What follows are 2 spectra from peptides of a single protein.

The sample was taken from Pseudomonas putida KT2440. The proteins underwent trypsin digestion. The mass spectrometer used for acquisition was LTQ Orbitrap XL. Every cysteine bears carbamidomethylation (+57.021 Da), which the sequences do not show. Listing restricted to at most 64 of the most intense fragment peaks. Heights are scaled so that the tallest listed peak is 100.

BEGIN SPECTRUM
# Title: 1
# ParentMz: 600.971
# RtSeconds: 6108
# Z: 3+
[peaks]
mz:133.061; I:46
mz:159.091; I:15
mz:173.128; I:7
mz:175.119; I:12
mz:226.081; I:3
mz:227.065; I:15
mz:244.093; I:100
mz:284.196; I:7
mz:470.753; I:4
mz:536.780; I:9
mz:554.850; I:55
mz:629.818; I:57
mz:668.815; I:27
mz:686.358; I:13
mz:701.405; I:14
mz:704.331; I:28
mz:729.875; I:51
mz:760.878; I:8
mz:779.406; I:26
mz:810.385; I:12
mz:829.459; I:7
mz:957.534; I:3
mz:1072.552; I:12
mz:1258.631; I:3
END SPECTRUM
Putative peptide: DQVSIWDQQGNKVQR
Est. probability: 0.99
Peak assignments:
159.091	immonium W
175.119	y1+
226.081	b2-H2O+
227.065	b2-NH3+
244.093	b2+
470.753	y8-NH3++
536.780	y9++
629.818	y10++
686.358	y11++
701.405	y6+
729.875	y12++
779.406	y13++
829.459	y7+
957.534	y8+
1072.552	y9+
1258.631	y10+

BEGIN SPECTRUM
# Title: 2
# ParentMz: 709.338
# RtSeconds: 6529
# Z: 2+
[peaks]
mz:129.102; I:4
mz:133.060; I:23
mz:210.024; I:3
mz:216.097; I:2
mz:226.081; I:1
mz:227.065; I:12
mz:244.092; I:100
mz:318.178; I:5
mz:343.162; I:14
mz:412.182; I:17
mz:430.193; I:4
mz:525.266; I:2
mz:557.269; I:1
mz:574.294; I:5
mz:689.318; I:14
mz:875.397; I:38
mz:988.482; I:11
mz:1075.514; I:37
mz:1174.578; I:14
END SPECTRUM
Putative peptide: DQVSIWDQQGNK
Est. probability: 0.99
Peak assignments:
129.102	y1-H2O+
216.097	a2+
226.081	b2-H2O+
227.065	b2-NH3+
244.092	b2+
318.178	y3+
343.162	b3+
412.182	b4-H2O+
430.193	b4+
525.266	b5-H2O+
557.269	y5-NH3+
574.294	y5+
689.318	y6+
875.397	y7+
988.482	y8+
1075.514	y9+
1174.578	y10+

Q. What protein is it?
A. Glutamine--fructose-6-phosphate aminotransferase [isomerizing] (glmS, Q88BX8).

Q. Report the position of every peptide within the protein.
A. DQVSIWDQQGNK (219-230), DQVSIWDQQGNKVQR (219-233).

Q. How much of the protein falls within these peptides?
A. The peptides include 15 of the 611 residues of the protein (2%).